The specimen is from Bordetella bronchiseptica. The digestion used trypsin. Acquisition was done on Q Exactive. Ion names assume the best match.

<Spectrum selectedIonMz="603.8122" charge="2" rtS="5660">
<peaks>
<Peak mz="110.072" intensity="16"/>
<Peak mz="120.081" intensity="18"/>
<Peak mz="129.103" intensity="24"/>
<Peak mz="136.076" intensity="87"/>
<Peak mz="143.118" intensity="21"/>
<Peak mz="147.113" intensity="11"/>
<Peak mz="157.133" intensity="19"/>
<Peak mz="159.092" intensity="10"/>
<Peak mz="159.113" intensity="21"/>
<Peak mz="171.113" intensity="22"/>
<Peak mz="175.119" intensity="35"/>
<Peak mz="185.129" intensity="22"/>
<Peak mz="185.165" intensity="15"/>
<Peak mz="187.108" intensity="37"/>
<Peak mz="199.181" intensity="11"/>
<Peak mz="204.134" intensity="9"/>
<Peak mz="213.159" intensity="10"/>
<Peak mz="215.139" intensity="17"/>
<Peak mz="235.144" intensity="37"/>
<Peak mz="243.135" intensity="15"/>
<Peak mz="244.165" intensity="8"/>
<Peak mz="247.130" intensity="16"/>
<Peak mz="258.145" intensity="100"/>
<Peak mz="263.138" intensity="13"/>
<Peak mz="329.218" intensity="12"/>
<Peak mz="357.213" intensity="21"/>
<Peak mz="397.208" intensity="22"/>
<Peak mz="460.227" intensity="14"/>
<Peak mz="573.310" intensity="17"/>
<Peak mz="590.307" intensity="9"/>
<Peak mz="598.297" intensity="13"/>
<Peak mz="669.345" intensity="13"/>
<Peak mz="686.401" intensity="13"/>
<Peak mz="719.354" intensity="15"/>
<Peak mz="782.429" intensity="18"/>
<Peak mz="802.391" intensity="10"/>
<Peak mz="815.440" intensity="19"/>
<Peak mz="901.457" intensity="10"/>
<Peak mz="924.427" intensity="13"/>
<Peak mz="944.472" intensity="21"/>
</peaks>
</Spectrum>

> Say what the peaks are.
136.076 is immonium Y, 175.119 is y1, 235.144 is a2, 263.138 is b2, 460.227 is y4, 573.310 is y5, 686.401 is y6, 815.440 is y7, 944.472 is y8

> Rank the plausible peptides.
VYEEIINNGR, 99%

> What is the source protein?
PF03928 domain protein (L490_3501, A0ABR4RJE2), residues 74 to 83.

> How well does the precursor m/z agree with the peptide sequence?
Error in ppm: +4.8 (calculated m/z 603.8093).

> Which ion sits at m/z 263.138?
m/z: 263.138 | Ion: b2 | Description: the first 2 residues (VY), charge 1+